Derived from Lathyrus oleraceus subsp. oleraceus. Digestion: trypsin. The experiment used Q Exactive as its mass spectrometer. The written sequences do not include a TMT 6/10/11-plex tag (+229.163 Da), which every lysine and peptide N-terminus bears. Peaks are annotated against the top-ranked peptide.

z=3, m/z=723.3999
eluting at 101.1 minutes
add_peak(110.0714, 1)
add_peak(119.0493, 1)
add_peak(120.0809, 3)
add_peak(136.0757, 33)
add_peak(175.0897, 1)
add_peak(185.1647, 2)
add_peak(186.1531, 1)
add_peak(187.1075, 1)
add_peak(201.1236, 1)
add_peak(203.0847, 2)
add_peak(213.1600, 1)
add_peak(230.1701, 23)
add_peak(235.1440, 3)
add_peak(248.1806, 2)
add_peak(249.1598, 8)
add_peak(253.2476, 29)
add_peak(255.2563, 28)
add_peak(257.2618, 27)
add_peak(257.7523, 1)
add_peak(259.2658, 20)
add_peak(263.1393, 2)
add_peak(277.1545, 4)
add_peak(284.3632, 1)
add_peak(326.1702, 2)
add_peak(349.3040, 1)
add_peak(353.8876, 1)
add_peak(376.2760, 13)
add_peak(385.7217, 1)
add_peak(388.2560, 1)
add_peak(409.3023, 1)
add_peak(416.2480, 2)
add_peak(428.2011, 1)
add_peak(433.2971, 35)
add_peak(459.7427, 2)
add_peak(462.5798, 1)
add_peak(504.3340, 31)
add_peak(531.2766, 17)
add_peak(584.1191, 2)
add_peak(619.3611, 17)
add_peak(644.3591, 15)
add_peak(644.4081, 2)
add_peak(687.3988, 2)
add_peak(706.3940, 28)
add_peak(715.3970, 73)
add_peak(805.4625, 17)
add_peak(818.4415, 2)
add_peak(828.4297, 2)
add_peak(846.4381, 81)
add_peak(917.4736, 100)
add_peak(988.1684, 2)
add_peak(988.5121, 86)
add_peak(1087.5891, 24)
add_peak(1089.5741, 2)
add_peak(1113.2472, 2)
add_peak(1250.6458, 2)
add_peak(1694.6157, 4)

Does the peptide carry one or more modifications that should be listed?
Nope.

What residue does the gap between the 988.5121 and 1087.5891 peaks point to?
The gap equals 99.0770 and corresponds to valine (V), which has a residue mass of 99.0684.

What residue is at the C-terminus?
Lysine, K.

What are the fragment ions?
917.4736: b6, 988.5121: b7, 846.4381: b5, 715.3970: b4, 433.2971: y2, 136.0757: Imm-Y, 504.3340: y3, 706.3940: y5, 1087.5891: b8, 230.1701: intact tag, 805.4625: y6, 531.2766: b2, 619.3611: y4, 644.3591: b3, 376.2760: y1, 249.1598: YL-CO internal, 277.1545: YL internal, 235.1440: VY-CO internal, 828.4297: b5-H2O, 185.1647: LV-CO internal, 1250.6458: b9, 416.2480: b1, 263.1393: VY internal, 203.0847: AM internal, 818.4415: a5, 687.3988: a4, 213.1600: LV internal, 388.2560: a1, 187.1075: VS internal, 175.0897: AM-CO internal

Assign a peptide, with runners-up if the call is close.
WDIAMAAVYLVSDAGK (almost certain)

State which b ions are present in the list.
b1, b2, b3, b4, b5, b6, b7, b8 and b9.

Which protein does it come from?
2,4-dienoyl-CoA reductase [(3E)-enoyl-CoA-producing] (KIW84_044281, A0A9D5AV80, Pisum sativum), residues 233 to 248.

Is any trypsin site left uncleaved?
No, none.